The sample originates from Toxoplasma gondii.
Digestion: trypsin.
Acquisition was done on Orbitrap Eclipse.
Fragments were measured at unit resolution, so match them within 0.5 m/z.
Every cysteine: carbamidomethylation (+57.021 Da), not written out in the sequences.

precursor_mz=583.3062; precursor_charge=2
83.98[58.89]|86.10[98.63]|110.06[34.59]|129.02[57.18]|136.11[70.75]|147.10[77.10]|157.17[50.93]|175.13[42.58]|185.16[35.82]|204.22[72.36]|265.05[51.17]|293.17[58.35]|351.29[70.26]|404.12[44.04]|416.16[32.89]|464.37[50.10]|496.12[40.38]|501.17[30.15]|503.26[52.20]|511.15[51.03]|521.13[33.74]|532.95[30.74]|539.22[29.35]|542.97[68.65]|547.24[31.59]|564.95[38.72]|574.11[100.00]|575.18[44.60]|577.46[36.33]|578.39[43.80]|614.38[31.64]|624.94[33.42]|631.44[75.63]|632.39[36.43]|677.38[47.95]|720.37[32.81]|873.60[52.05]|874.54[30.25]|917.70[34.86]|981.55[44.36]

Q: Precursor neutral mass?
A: 1164.598 Da; that is (m/z − 1.00728) times 2.

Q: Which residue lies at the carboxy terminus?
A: Lysine, K.

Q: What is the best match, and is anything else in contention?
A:
* LANM[+15.9949]QQIFGK	secure

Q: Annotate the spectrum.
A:
ion	m/z
y1	147.10
y2	204.22
y3	351.29
a2	157.17
y4	464.37
y8	981.55
b2	185.16
y6	720.37